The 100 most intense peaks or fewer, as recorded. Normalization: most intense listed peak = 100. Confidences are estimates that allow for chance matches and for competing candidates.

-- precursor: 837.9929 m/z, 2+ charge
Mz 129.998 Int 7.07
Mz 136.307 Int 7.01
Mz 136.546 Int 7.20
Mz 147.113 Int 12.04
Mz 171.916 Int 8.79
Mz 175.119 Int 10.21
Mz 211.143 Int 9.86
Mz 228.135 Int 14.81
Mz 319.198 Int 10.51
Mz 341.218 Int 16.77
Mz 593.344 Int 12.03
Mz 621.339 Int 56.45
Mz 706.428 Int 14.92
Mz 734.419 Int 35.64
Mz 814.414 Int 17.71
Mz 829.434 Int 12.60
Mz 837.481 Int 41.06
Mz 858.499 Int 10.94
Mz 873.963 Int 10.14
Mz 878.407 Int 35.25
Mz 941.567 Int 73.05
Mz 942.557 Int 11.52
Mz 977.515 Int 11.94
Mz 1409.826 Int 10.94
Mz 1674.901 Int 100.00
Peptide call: VVGIDHIPELVALATK - 90%
Modifications: none | Theoretical neutral mass: 1673.9716 Da | Error: -0.2 ppm | Matched intensity: 40% | Bond coverage: 4 of 15 | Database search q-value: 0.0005 | From protein: Protein-L-isoaspartate O-methyltransferase (LOC113497253, A0A7E5VWP2) | Position in protein: 106-121 | Precursor neutral mass: 1673.971 Da | Residues whose order the peaks leave open: V1-H6, P8-L13, A14-T15
Assignments: {"147.113": "y1", "319.198": "y3", "593.344": "a6", "621.339": "b6", "706.428": "a7", "734.419": "b7", "941.567": "y9", "1409.826": "b14-H2O"}

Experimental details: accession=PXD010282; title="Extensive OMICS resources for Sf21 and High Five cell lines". The study covers Spodoptera frugiperda and Trichoplusia ni. Experimental condition: strain: High Five; material: cells; extract: tryptic peptides, high pH reversed-phase prefractionated; method: MaxQuant Andromeda peak list, HCD FTMS. For digestion, trypsin was used. These are deconvoluted peaks, so an ion of higher charge, the precursor included, can appear at its 1+ m/z.